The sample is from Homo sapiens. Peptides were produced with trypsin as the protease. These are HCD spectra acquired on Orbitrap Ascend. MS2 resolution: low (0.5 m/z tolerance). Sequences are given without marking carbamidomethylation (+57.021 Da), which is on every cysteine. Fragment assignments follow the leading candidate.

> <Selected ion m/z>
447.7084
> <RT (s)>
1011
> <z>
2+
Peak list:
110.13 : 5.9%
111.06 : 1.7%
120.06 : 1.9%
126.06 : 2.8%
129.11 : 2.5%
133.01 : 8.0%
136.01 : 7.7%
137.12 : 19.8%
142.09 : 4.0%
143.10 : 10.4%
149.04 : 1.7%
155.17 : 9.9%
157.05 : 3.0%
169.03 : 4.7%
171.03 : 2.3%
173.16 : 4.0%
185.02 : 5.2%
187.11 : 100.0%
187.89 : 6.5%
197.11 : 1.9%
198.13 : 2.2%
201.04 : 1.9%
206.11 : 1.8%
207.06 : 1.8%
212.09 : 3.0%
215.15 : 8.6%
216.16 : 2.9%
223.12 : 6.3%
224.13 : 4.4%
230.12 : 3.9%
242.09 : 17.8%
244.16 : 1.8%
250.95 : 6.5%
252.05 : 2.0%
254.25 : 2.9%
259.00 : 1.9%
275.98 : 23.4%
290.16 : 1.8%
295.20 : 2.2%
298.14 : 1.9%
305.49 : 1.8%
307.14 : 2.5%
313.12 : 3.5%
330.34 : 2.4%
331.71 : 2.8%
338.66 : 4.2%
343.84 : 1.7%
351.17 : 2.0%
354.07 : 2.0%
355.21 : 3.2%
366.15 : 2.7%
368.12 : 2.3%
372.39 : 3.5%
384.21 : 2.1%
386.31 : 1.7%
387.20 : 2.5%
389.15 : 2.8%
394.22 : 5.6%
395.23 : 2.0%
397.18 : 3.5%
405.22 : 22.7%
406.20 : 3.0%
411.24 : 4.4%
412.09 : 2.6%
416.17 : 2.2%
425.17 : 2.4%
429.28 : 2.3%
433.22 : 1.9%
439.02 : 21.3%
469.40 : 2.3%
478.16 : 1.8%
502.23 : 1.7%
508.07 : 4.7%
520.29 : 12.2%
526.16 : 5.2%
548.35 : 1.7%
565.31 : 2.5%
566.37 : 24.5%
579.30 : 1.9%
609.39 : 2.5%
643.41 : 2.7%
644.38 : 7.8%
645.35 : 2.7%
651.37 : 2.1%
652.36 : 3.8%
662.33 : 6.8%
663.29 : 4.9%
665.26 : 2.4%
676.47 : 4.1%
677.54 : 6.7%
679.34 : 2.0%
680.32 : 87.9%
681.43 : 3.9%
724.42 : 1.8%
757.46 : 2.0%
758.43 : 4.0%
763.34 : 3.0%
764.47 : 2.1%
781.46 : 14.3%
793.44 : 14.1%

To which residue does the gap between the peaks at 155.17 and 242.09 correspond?
The step is 86.92; serine (S) has residue mass 87.03 and matches it.

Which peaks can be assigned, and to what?
155.17: y1+ +K(+8.01), 242.09: y2+ +S, 405.22: y3+ +Y, 520.29: y4+ +D, 680.32: y5+ +C, 793.44: y6+ +L, 215.15: b2+ +TL, 137.12: y1-H2O+, 387.20: y3-H2O+, 662.33: y5-H2O+, 187.11: a2+, 439.02: precursor-H2O++, 136.01: Y immonium, 406.20: y3+ isotope, 681.43: y5+ isotope

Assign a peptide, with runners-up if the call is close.
TLCDYSK(+8.01)
Probability: 0.99

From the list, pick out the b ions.
b2.

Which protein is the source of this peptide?
Protein arginine N-methyltransferase 5 (PRMT5, O14744), residues 194 to 200.